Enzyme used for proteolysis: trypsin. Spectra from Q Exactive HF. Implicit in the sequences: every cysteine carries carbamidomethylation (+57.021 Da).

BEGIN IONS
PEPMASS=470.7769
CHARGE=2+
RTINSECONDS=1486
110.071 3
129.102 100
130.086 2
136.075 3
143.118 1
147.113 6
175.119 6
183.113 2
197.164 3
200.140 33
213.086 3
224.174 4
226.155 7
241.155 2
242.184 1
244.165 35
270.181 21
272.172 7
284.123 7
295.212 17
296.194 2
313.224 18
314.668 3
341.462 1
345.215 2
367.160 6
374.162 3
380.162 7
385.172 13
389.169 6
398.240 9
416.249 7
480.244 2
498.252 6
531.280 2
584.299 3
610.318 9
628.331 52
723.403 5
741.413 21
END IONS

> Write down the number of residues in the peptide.
The peptide has 8 residues.

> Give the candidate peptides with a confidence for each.
AKLPPVCR, 90%

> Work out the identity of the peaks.
y1 = 175.119, b2-NH3 = 183.113, b2 = 200.140, b3-H2O = 295.212, b3-NH3 = 296.194, b3 = 313.224, y5++ = 314.668, y4 = 531.280, y5 = 628.331, y6 = 741.413

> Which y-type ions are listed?
y1, y4, y5 and y6.

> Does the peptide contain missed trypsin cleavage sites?
Uncut after K2; total 1.

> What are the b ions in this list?
b2 and b3.

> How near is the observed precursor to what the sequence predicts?
Calculated m/z: 470.7735; error: +7.3 ppm.